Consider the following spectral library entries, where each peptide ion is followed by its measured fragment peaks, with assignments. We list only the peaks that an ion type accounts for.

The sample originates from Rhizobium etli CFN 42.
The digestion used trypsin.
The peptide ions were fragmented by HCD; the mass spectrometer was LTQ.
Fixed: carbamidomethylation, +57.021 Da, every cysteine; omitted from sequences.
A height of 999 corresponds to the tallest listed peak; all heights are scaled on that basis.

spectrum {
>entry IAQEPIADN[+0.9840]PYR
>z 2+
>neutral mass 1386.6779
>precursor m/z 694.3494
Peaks
[946.47,999] y8
[435.24,617] y3
[175.12,558] y1
[313.19,490] b3
[185.13,190] b2
[1075.51,188] y9
[157.13,186] a2
[736.33,161] y6
[158.09,160] y1-NH3
[329.15,152] int. AQE
[473.74,145] y8^2+
[136.08,142] imm Y
[442.23,137] b4
}
Est. probability: 95%

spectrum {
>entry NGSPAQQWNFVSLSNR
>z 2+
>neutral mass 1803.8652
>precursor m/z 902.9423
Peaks
[1122.57,999] y9
[1250.63,756] y10
[576.31,752] y5
[936.49,699] y8
[773.89,422] y13^2+
[1546.78,410] y13
[675.38,344] y6
[297.16,343] int. PAQ
[1378.69,340] y11
[822.45,336] y7
[376.20,303] y3
[175.12,198] y1
[765.38,194] y13-NH3^2+
[172.07,190] b2
[425.22,180] int. PAQQ
[489.28,178] y4
[1449.73,177] y12
[1233.61,169] y10-NH3
[259.10,148] b3
[1361.67,141] y11-NH3
[680.85,90] y11-H2O^2+
[241.09,89] b3-H2O
[169.10,84] int. PA
[1105.55,82] y9-NH3
[289.16,78] y2
[611.30,66] int. PAQQW
[257.13,65] int. QQ
[242.08,58] b3-NH3
[141.10,58] int. PA-CO
[538.23,51] b6-NH3
[725.34,45] int. PAQQWN
[666.29,42] b7-NH3
}
Est. probability: 99%

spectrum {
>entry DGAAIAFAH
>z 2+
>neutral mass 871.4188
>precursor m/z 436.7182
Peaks
[156.08,999] y1
[244.09,879] b3
[173.06,870] b2
[445.22,576] y4
[227.11,561] y2
[558.31,314] y5
[374.18,299] y3
[315.13,277] b4
[629.34,260] y6
[110.07,242] imm H
[145.06,233] a2
[120.08,187] imm F
[157.13,126] int. AI-CO
[216.10,126] a3
[256.17,113] int. AAI
[185.13,97] int. AI
[332.20,85] int. IAF
[209.10,73] y2-H2O
[403.24,70] int. AIAF
[219.11,59] int. AF
[290.15,55] int. AFA
[297.12,53] b4-H2O
[191.12,44] int. AF-CO
[226.08,41] b3-H2O
[143.08,36] int. AA
[200.10,34] int. GAA
[115.09,34] int. AA-CO
[327.20,30] int. AAIA
}
Est. probability: 99%